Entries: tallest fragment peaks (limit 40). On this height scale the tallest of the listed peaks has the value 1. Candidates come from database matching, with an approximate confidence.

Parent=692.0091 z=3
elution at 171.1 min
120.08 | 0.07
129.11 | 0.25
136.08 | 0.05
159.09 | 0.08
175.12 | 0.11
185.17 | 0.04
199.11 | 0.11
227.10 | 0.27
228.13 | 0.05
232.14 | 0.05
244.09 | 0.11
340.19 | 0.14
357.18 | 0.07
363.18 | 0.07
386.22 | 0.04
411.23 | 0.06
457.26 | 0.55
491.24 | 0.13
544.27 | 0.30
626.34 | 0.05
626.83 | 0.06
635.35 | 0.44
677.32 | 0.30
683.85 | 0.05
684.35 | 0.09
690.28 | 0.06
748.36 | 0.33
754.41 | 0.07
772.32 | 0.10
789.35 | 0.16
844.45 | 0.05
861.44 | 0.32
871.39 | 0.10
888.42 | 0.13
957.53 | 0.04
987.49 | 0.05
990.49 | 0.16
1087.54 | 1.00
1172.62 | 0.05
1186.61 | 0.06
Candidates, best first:
- LNEMSDVVVPELAWQMGR: firm, 99%
Mods: none
Calculated mass: 2073.0023 Da
Mass error: +1.5 ppm
Share of listed intensity explained: 70%
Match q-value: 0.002
Measured neutral mass: 2073.005 Da
Peak assignments:
120.08 | 0.07 (unknown)
129.11 | 0.25 (unknown)
136.08 | 0.05 (unknown)
159.09 | 0.08 (imm W)
175.12 | 0.11 (y(1))
185.17 | 0.04 (unknown)
199.11 | 0.11 (int PE-28)
227.10 | 0.27 (int PE)
228.13 | 0.05 (b(2))
232.14 | 0.05 (y(2))
244.09 | 0.11 (int NE)
340.19 | 0.14 (int PEL)
357.18 | 0.07 (b(3))
363.18 | 0.07 (y(3))
386.22 | 0.04 (unknown)
411.23 | 0.06 (int PELA)
457.26 | 0.55 (unknown)
491.24 | 0.13 (y(4))
544.27 | 0.30 (y(9)^2)
626.34 | 0.05 (unknown)
626.83 | 0.06 (unknown)
635.35 | 0.44 (unknown)
677.32 | 0.30 (y(5))
683.85 | 0.05 (unknown)
684.35 | 0.09 (unknown)
690.28 | 0.06 (b(6))
748.36 | 0.33 (y(6))
754.41 | 0.07 (unknown)
772.32 | 0.10 (b(7)-17)
789.35 | 0.16 (b(7))
844.45 | 0.05 (unknown)
861.44 | 0.32 (y(7))
871.39 | 0.10 (b(8)-17)
888.42 | 0.13 (b(8))
957.53 | 0.04 (unknown)
987.49 | 0.05 (b(9))
990.49 | 0.16 (y(8))
1087.54 | 1.00 (y(9))
1172.62 | 0.05 (unknown)
1186.61 | 0.06 (y(10))

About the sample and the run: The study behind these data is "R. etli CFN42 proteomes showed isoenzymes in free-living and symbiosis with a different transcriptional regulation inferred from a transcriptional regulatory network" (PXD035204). Source organism: Rhizobium etli CFN 42. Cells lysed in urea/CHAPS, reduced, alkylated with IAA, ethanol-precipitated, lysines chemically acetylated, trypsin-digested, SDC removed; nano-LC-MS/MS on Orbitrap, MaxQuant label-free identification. Sample conditions: strain: CFN42; material: free-living cells; setting: free-living culture; time: 6 h growth; medium: minimal medium with ammonium chloride and succinate. The protein sample was treated with trypsin for digestion. The spectra come from LTQ, and fragmentation was by HCD.